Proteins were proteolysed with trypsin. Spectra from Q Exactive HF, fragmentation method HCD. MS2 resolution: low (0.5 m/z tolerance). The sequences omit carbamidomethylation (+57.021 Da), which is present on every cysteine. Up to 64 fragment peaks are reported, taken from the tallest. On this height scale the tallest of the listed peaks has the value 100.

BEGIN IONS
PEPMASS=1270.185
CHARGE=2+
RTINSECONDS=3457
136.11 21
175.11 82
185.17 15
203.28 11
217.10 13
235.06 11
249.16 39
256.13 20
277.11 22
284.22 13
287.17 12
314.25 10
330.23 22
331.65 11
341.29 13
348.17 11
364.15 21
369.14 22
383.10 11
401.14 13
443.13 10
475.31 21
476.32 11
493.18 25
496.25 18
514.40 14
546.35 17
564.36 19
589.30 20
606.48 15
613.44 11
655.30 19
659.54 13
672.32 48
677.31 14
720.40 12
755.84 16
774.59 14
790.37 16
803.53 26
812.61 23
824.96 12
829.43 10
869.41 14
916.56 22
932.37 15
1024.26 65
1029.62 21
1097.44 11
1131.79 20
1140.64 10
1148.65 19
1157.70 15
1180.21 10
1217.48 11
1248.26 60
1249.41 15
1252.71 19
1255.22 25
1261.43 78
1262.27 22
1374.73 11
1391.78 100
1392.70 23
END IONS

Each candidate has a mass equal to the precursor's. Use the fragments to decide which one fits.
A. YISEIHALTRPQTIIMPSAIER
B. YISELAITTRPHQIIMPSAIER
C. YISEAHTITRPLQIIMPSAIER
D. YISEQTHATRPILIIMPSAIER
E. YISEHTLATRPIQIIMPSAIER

Best fit: B

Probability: 99%
Annotation:
y1+ 175.11
a2+ 249.16
b2+ 277.11
y2-NH3+ 287.17
b3+ 364.15
b4-H2O+ 475.31
b4+ 493.18
y6-NH3+ 655.30
y6+ 672.32
b6+ 677.31
y13++ 774.59
b7+ 790.37
b14++ 812.61
y14++ 824.96
y8+ 916.56
y18++ 1024.26
y9+ 1029.62
y10-NH3+ 1140.64
b10+ 1148.65
y10+ 1157.70
p-H2O++ 1261.43
y12-NH3+ 1374.73
y12+ 1391.78
y12+ isotope 1392.70